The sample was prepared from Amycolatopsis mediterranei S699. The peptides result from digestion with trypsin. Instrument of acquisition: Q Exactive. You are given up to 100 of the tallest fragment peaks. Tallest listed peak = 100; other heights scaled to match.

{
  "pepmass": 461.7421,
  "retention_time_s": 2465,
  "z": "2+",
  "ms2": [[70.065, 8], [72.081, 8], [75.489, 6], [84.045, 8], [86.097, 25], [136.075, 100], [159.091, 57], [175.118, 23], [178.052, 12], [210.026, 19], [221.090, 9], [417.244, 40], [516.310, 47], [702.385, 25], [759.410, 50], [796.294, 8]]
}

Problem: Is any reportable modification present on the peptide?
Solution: No, there is none to report.

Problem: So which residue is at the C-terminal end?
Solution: R, arginine.

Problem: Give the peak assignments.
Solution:
175.118,y1 +R
417.244,y3 +LE
516.310,y4 +V
702.385,y5 +W
759.410,y6 +G
221.090,b2 +YG
72.081,V immonium
84.045,E-H2O immonium
86.097,L/I immonium
136.075,Y immonium
159.091,W immonium

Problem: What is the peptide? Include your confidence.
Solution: YGWVLER (secure)

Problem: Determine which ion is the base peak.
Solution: At m/z 136.075 the ion is Y immonium, which denotes the immonium ion of tyrosine.